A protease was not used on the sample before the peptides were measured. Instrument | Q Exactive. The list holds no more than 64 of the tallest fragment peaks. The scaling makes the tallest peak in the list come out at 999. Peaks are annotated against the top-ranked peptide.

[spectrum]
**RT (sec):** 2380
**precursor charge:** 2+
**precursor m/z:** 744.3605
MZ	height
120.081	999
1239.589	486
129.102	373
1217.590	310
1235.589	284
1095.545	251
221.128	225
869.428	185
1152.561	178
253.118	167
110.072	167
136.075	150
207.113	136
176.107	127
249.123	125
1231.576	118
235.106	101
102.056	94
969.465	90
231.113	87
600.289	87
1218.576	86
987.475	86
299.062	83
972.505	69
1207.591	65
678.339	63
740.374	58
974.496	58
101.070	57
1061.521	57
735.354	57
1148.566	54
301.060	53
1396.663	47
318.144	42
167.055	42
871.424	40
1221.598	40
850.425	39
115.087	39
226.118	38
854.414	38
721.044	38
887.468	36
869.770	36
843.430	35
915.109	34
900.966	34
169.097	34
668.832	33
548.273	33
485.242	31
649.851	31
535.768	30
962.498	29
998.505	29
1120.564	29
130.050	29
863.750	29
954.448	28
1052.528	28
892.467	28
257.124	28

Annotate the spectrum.
120.08 imm F | 221.13 a2 | 226.12 PGA internal | 231.11 b2-18 | 235.11 y2-18 | 249.12 b2 | 253.12 y2 | 318.14 b3-18 | 548.27 y11^2 | 735.35 precursor-18^2 | 887.47 b9 | 974.50 b10 | 998.51 y10 | 1061.52 b11 | 1095.55 y11 | 1120.56 a12 | 1148.57 b12 | 1152.56 y12 | 1217.59 b13-18 | 1218.58 b13-17 | 1221.60 y13-18 | 1235.59 b13 | 1239.59 y13

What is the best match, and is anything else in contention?
FTSGPGARISSSSFS (99%)

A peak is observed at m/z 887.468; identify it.
The peak at m/z 887.468 belongs to b9, i.e. the first 9 residues (FTSGPGARI), charge 1+.